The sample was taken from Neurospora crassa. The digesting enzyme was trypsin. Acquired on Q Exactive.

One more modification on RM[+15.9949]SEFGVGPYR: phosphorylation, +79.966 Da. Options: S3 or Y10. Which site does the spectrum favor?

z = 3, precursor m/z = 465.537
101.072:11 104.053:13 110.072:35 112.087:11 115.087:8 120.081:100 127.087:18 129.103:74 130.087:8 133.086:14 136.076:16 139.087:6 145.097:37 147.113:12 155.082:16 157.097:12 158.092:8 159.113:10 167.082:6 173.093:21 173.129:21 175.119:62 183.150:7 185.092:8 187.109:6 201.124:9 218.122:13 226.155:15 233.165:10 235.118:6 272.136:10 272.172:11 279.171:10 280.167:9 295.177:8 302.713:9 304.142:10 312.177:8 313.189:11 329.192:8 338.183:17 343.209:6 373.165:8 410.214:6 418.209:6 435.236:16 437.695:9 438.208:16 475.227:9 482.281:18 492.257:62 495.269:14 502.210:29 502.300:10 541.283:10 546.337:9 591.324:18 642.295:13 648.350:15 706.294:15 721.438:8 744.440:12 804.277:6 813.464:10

Answer: S3 (RM[+15.9949]S[+79.9663]EFGVGPYR). Localization to S3 is in line with y2 at 338.183, y4 at 492.257 and y5 at 591.324; localization to Y10 is not.

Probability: 0.99
What each peak is: 120.081 imm F, 129.103 internal GV-CO, 492.257 y4, 175.119 y1, 502.210 b4-H3PO4, 591.324 y5, 127.087 internal GP-CO, 338.183 y2, 136.076 imm Y, 155.082 internal GP, 435.236 y3, 648.350 y6, 706.294 b6-H3PO4, 218.122 y3(2+), 104.053 imm M, 157.097 internal GV, 112.087 imm R-NH3, 304.142 b2, 475.227 y4-NH3, 158.092 y1-NH3, 373.165 b3-H3PO4, 804.277 b6, 418.209 y3-NH3